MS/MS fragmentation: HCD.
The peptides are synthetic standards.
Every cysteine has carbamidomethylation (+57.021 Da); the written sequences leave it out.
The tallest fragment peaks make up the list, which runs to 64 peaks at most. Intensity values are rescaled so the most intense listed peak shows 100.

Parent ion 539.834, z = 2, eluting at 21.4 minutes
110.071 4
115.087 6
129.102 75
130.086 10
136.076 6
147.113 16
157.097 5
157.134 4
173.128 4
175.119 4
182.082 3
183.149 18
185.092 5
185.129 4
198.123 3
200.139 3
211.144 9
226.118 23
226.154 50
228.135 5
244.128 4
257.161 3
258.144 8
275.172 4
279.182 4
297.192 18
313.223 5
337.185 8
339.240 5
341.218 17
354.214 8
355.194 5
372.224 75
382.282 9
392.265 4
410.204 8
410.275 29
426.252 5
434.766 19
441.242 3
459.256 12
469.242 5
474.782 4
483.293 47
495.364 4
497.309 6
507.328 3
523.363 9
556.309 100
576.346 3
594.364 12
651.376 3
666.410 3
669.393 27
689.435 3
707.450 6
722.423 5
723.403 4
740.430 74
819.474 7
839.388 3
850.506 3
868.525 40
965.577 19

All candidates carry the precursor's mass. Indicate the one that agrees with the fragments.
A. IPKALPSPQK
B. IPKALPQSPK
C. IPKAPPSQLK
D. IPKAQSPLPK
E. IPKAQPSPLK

A. In terms of matched b and y ions, the counts are 16 for A, 13 for B, 12 for C, 11 for D and 12 for E.

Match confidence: 99%
Peak annotations: 129.102 y1-H2O, 130.086 y1-NH3, 147.113 y1, 157.097 int. PS-CO, 157.134 int. AL-CO, 183.149 a2, 185.092 int. PS, 185.129 int. AL, 198.123 int. PQ-CO, 200.139 int. KA, 211.144 b2, 226.118 int. PQ, 226.154 int. PK, 257.161 y2-H2O, 258.144 y2-NH3, 275.172 y2, 297.192 int. PKA, 313.223 int. KAL, 339.240 b3, 354.214 y3-H2O, 355.194 y3-NH3, 372.224 y3, 382.282 a4, 392.265 b4-H2O, 410.204 int. PSPQ, 410.275 b4, 426.252 y8-NH3++, 434.766 y8++, 441.242 y4-H2O, 459.256 y4, 474.782 y9-NH3++, 483.293 y9++, 495.364 a5, 507.328 int. PKALP, 523.363 b5, 556.309 y5, 594.364 int. PKALPS, 651.376 y6-H2O, 669.393 y6, 689.435 b7-H2O, 707.450 b7, 722.423 y7-H2O, 723.403 y7-NH3, 740.430 y7, 868.525 y8, 965.577 y9